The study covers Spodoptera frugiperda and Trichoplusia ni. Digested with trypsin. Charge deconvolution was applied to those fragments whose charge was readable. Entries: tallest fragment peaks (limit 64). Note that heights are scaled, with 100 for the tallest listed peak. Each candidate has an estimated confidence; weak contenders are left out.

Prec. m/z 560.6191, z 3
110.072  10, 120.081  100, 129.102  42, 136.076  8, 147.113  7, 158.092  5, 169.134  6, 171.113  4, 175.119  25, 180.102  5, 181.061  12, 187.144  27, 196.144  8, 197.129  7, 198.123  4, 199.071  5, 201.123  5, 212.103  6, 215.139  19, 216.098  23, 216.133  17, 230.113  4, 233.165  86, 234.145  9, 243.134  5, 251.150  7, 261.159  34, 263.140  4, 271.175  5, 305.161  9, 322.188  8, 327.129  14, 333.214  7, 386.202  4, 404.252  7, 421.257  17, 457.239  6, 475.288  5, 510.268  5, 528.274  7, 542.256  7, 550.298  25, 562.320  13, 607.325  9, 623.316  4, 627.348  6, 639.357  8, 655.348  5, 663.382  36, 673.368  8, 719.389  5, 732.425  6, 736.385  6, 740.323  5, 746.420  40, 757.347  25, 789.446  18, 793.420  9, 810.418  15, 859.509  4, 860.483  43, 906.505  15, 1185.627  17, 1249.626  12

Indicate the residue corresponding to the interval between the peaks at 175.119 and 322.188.
Subtraction gives 147.069, which matches the residue mass of phenylalanine (F) (147.068).

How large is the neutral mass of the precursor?
Neutral mass = 3 × (m/z − 1.00728) = 1678.835 Da.

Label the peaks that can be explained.
y(1): 175.119
y(2): 322.188
y(3): 421.257
y(4): 550.298
y(5): 663.382
y(6): 810.418
y(10): 1249.626
b(2): 216.098
b(5): 528.274
b(7): 757.347
y(1)-NH3: 158.092
y(2)-NH3: 305.161
y(6)-CH4SO: 746.420
y(7)-CH4SO: 859.509
y(10)-CH4SO: 1185.627
b(2)-NH3: 199.071
b(5)-H2O: 510.268
b(7)-NH3: 740.323
int. PND: 327.129
F immonium: 120.081

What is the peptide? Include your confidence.
1) SQSKPNDIM[Oxidation]LEVFR, near certain, 99%

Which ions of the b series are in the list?
b2, b5 and b7.